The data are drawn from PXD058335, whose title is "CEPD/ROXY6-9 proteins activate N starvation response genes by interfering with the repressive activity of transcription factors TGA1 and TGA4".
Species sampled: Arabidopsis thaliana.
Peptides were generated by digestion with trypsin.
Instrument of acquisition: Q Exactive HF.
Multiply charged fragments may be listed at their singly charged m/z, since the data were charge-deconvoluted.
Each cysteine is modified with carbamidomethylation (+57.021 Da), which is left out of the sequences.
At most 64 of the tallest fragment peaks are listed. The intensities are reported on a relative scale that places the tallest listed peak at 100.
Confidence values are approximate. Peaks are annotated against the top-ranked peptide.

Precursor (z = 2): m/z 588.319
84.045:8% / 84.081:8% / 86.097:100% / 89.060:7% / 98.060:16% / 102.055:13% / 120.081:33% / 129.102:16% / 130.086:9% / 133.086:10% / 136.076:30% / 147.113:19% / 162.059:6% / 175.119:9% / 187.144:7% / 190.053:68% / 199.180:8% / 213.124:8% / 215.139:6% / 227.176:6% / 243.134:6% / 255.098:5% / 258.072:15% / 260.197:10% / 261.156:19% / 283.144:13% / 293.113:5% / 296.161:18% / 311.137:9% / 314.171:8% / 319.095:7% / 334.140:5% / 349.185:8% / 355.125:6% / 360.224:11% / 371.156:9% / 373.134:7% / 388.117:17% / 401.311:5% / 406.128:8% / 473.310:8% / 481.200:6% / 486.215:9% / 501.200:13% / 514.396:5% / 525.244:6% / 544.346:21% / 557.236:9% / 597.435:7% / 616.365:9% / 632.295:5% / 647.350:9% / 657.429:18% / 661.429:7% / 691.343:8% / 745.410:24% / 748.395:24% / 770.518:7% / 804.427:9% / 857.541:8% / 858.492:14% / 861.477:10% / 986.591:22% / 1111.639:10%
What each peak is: Imm-E-H2O at 84.045; Imm-K-NH3 at 84.081; Imm-L/I at 86.097; Imm-E at 102.055; y1-H2O at 129.102; y1-NH3 at 130.086; y1 at 147.113; a1 at 162.059; b1 at 190.053; LI-CO internal at 199.180; LI internal at 227.176; b2-CH4SO at 255.098; y2 at 261.156; b2 at 319.095; y3 at 360.224; b3-H2O at 388.117; b3 at 406.128; y4 at 473.310; b4-H2O at 501.200; y5 at 544.346; b5 at 632.295; y6 at 657.429; y7 at 770.518; y8 at 857.541; y9 at 986.591
Peptide call: [Acetyl]-M[Oxidation]ESLIALVNK
Confidence: very high
Other candidates: -
Share of listed intensity explained: 51%
Cleavages seen: 9 of 9
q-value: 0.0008
Measured neutral mass: 1174.623 Da
Residues the ladder does not order: none